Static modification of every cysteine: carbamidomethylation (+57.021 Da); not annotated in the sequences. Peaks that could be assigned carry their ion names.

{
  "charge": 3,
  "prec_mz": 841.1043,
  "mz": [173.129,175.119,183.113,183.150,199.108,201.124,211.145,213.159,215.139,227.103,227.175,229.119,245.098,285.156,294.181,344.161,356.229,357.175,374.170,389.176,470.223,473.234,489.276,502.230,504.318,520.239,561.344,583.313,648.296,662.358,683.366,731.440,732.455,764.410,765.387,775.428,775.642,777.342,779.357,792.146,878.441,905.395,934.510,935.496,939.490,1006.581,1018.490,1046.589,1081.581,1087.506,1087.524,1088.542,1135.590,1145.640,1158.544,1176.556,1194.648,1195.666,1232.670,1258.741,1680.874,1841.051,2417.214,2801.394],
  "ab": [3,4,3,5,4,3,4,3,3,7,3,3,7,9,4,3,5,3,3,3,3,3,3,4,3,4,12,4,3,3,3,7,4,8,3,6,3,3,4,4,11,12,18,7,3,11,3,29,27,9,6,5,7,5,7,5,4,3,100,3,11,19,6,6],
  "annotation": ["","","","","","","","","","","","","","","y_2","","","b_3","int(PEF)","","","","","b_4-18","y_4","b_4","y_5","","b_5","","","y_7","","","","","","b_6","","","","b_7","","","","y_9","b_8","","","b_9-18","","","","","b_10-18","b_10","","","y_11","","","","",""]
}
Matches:
* QDIYQEQLSAIPEFQGLGPLFK: very high
Chemical formula: C117H177N27O35
Theoretical neutral mass: 2520.2900 Da
Error: +0.4 ppm
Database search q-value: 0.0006
Taxon: Danio rerio
Precursor neutral mass: 2520.291 Da

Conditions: The analysed material came from Danio rerio. Recorded for this sample: material: regenerating mandible tissue. Proteolysis was carried out with trypsin. MS used: Q Exactive HF. The peak lists were processed by MaxQuant, which moves fragments of known charge to their 1+ m/z.